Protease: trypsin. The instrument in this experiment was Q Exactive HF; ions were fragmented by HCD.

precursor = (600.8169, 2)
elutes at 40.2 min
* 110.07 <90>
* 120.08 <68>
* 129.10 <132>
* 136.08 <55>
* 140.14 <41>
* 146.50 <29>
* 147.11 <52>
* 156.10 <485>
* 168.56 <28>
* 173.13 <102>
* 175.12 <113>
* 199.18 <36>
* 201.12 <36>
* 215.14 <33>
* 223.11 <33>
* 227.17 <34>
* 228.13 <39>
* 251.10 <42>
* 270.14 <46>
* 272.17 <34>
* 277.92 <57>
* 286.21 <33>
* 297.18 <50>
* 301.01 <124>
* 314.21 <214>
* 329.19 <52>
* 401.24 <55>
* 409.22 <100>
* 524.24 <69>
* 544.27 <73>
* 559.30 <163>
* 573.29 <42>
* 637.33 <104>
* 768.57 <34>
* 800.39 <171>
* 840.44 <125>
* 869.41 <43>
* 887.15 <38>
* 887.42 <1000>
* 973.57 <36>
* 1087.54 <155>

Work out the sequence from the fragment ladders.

Neutral precursor mass: 1199.619 Da, from m/z 600.8169 at charge 2+.

y ions in order from the C-terminus, measured from water plus a proton (19.018):
y1 175.12: +156.10 = R
y3 409.22: +234.10 = a gap, perhaps A + Y, or F + S, or H + P
y4 524.24: +115.02 = D
y5 637.33: +113.09 = L/I
y6 800.39: +163.06 = Y
y7 887.42: +87.03 = S
y? 1087.54: +200.12 = a gap, perhaps L/I + S, or T + V
From the end of the y ladder to the whole peptide (MH+): 113.09 = L/I

b series, read from the N-terminus, beginning at a proton (1.007):
b? 314.21: +313.20 = a stretch that the mass alone does not identify
b? 401.24: +87.03 = S

Together the steps give L[200.12 Da]SYLD[234.10 Da]R, with each open stretch written as its mass. Any L could be I.

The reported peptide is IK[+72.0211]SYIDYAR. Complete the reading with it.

200.12 Da is K[+72.0211], whose residues add up to 200.116.
234.10 Da is YA, whose residues add up to 234.100.
Its calculated mass is 1199.619 Da, and the precursor gives 1199.619.

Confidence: fairly confident
Peak labels: 175.12 [y1] | 409.22 [y3] | 524.24 [y4] | 637.33 [y5] | 800.39 [y6] | 887.42 [y7] | 1087.54 [y8] | 544.27 [y8++] | 314.21 [b2] | 401.24 [b3] | 869.41 [y7-H2O] | 297.18 [b2-NH3] | 286.21 [a2] | 223.11 [internal SY-CO] | 251.10 [internal SY] | 136.08 [imm(Y)]